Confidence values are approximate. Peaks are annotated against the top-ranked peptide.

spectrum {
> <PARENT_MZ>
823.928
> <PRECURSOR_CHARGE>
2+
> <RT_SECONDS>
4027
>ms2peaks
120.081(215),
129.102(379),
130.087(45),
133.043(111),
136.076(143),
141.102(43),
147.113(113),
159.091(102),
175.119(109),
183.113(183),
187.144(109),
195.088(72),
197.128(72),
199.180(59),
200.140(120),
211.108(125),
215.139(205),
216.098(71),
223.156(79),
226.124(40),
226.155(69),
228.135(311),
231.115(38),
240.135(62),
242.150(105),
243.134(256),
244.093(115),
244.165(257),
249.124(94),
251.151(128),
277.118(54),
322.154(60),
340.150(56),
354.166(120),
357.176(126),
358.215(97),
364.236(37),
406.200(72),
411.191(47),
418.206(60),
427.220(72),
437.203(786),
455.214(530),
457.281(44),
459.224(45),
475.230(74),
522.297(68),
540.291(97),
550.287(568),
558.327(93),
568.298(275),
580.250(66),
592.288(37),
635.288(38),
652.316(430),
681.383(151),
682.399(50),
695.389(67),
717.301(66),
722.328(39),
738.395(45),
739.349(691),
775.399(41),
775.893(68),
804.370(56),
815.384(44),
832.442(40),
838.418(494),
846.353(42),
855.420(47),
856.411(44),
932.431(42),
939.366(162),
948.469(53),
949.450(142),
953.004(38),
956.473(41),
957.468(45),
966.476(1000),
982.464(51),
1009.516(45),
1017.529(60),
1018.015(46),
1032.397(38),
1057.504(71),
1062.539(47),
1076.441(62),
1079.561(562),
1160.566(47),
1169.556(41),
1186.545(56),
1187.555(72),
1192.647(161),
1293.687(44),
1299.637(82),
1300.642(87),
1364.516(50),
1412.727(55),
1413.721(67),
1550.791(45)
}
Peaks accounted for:
mz,ion
175.119,y1
418.206,y3
652.316,y5
739.349,y6
838.418,y7
966.476,y8
1079.561,y9
1192.647,y10
1293.687,y11
354.166,b3
455.214,b4
568.298,b5
681.383,b6
635.288,y5-NH3
722.328,y6-NH3
948.469,y8-H2O
949.450,y8-NH3
475.230,y8-NH3^2+
1062.539,y9-NH3
437.203,b4-H2O
550.287,b5-H2O
427.220,a4
187.144,int. LT-CO
197.128,int. LT-H2O
200.140,int. QV-CO
215.139,int. LT
216.098,int. NE-CO
228.135,int. QV
242.150,int. IQ
243.134,int. EL
244.093,int. NE
322.154,int. SPH
Likeliest peptide: [-17.0265]-QELTLIQVSPHNER (0.99)
Chemical formula: C71H115N21O24 | Intensity explained: 60% | Backbone bonds with an ion: 9 of 13 | Order not shown by the fragments: Q1-L3, P10-H11, N12-E13

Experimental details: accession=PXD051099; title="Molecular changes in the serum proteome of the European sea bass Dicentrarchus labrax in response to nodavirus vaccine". The sample is from Dicentrarchus labrax. The sample: material: blood serum. The proteins had been digested by trypsin. Instrument = Orbitrap Exploris 480.